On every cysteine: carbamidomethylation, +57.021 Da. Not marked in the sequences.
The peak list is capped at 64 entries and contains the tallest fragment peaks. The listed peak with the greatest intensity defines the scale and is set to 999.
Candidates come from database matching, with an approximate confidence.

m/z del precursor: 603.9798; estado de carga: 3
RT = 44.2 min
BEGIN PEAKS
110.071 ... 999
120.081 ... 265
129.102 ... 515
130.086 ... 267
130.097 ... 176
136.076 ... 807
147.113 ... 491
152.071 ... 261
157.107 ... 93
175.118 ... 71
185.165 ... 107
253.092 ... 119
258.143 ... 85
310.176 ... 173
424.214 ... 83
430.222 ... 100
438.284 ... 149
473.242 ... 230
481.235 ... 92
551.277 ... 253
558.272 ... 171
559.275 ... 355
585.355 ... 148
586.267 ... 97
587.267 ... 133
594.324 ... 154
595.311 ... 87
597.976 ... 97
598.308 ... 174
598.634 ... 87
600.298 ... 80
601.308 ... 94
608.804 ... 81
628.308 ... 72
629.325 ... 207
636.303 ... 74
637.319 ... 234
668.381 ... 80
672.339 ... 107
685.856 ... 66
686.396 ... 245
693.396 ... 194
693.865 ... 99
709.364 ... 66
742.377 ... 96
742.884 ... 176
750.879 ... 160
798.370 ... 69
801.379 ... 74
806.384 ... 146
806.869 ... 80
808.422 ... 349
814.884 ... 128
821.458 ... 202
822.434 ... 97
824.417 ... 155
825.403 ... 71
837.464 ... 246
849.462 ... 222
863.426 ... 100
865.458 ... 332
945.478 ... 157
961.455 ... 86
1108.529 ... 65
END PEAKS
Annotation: 147.113 = y1 +K, 310.176 = y2 +Y, 424.214 = y3 +N, 594.324 = y5 +GL, 693.396 = y6 +V, 808.422 = y7 +D, 481.235 = y8 2+ +H[Oxidation], 438.284 = b4, 585.355 = b5 +F, 686.396 = b6 +T, 849.462 = b7 +Y, 559.275 = b9 2+ +H[Oxidation]D, 608.804 = b10 2+ +V, 637.319 = b11 2+ +G, 693.865 = b12 2+ +L, 750.879 = b13 2+ +N, 129.102 = y1-H2O, 130.086 = y1-NH3, 668.381 = b6-H2O, 600.298 = b10-NH3 2+, 628.308 = b11-H2O 2+, 742.377 = b13-NH3 2+, 597.976 = precursor-H2O 3+, 598.308 = precursor-NH3 3+, 110.071 = H immonium, 120.081 = F immonium, 136.076 = Y immonium
Likeliest peptide: RPAIFTYH[Oxidation]DVGLNYK (confidence 35%)
Precursor neutral mass: 1808.918 Da

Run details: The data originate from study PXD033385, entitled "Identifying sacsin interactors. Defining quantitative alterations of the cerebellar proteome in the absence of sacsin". Species listed for the study: Homo sapiens and Mus musculus. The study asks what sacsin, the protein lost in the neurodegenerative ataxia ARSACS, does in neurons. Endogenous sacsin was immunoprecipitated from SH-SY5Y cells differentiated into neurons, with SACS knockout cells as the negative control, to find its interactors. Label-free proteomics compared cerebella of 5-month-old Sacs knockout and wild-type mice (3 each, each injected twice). Conditions of this sample: strain: C57BL/6; material: cerebellum; genotype: Sacs knockout; extract: whole tissue lysate (8 M urea); method: Orbitrap Exploris 480. The enzyme used for digestion was trypsin. Fragmentation | HCD.